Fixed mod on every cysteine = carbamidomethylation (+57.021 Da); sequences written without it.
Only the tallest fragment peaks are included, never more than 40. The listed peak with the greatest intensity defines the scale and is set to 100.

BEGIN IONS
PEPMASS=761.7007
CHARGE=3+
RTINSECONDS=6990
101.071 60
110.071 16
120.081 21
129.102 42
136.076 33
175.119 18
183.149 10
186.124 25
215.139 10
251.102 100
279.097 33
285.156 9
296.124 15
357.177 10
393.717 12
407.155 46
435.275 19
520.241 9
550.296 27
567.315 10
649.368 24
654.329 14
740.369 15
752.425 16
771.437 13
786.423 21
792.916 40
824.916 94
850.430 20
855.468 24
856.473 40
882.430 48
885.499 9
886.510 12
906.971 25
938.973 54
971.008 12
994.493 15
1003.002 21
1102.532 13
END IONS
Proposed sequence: DYQLDPVRDFTM(ox)HVDFLR (confidence 0.99)
PTMs: oxidation on M12 | Chemical formula: C102H151N27O31S | Monoisotopic mass: 2282.0790 Da | Share of listed intensity explained: 75% | Cleavages seen: 9 of 17 | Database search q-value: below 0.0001 | Neutral mass: 2282.080 Da
Ion assignments: 251.102 = a2; 824.916 = y13(2+); 101.071 = Q immonium; 938.973 = y15(2+); 882.430 = y14(2+); 407.155 = b3; 792.916 = y13-CH4SO(2+); 136.076 = Y immonium; 279.097 = b2; 550.296 = y4; 906.971 = y15-CH4SO(2+); 649.368 = y5; 1003.002 = y16(2+); 120.081 = F immonium; 786.423 = y6; 850.430 = y14-CH4SO(2+); 435.275 = y3; 175.119 = y1; 110.071 = H immonium; 994.493 = y16-NH3(2+); 740.369 = prec-CH4SO(3+); 393.717 = y6(2+); 971.008 = y16-CH4SO(2+); 357.177 = internal QLD; 520.241 = b4

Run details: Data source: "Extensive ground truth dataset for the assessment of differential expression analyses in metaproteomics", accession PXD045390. Proteolysis: trypsin. Fragmentation was carried out by HCD, with Orbitrap Exploris 480 as the instrument.